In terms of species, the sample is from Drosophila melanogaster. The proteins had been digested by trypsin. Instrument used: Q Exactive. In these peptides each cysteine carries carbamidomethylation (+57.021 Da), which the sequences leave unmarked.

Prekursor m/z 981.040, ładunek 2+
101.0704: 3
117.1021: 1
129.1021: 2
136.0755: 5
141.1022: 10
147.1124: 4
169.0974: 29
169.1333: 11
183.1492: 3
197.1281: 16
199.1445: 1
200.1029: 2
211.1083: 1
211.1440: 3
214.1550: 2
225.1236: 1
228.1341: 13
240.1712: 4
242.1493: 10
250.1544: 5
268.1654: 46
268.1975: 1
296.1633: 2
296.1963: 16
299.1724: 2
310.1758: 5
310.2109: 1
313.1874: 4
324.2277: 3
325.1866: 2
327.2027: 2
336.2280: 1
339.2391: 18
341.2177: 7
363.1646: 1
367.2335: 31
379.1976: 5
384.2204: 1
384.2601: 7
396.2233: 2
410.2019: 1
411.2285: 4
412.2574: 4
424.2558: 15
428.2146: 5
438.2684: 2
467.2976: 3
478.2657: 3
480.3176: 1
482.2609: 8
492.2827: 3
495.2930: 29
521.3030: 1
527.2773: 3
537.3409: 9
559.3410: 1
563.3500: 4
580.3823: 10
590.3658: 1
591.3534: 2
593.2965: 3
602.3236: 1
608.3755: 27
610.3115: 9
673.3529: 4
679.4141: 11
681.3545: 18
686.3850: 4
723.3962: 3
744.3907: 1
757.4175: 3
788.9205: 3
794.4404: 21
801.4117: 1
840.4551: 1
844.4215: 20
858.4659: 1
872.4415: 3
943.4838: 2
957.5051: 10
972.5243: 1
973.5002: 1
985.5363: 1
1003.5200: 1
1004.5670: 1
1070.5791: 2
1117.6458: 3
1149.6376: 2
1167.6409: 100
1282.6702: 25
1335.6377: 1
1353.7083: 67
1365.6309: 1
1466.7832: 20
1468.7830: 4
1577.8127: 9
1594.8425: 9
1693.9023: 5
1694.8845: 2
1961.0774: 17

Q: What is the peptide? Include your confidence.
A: APVVQLADPLLYAQATYK
Assignment confidence: 99%
Competing matches: -

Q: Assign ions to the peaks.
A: 147.1124 y1, 310.1758 y2, 411.2285 y3, 482.2609 y4, 610.3115 y5, 681.3545 y6, 844.4215 y7, 957.5051 y8, 1070.5791 y9, 1167.6409 y10, 1282.6702 y11, 1353.7083 y12, 1466.7832 y13, 1594.8425 y14, 1693.9023 y15, 169.0974 b2, 268.1654 b3, 367.2335 b4, 495.2930 b5, 608.3755 b6, 679.4141 b7, 794.4404 b8, 1004.5670 b10, 1117.6458 b11, 129.1021 y1-H2O, 593.2965 y5-NH3, 527.2773 y9-NH3 2+, 1149.6376 y10-H2O, 1577.8127 y14-NH3, 788.9205 y14-H2O 2+, 250.1544 b3-H2O, 478.2657 b5-NH3, 590.3658 b6-H2O, 591.3534 b6-NH3, 141.1022 a2, 240.1712 a3, 339.2391 a4, 467.2976 a5, 580.3823 a6, 972.5243 prec-NH3 2+, 1961.0774 prec, 169.1333 PV-CO internal, 183.1492 PL-CO internal, 197.1281 PV internal, 199.1445 VV internal, 200.1029 AQ internal, 211.1440 PL internal, 214.1550 QL-CO internal, 228.1341 VQ internal, 242.1493 QL internal, 296.1963 PVV internal, 313.1874 QLA internal, 324.2277 PLL internal, 327.2027 VVQ internal, 341.2177 VQL internal, 363.1646 YAQ internal, 412.2574 VQLA internal, 424.2558 PVVQ internal, 428.2146 QLAD internal, 537.3409 PVVQL internal, 686.3850 PLLYAQ internal, 101.0704 immonium Q, 136.0755 immonium Y

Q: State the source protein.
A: Cytosol aminopeptidase (loopin-1, Q7K2S9), residues 371 to 388.

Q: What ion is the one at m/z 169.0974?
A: The signal at m/z 169.0974 is annotated b2: the first 2 residues (AP), charge 1+.

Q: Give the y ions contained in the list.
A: y1, y2, y3, y4, y5, y6, y7, y8, y9, y10, y11, y12, y13, y14 and y15.

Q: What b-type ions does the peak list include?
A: b2, b3, b4, b5, b6, b7, b8, b10 and b11.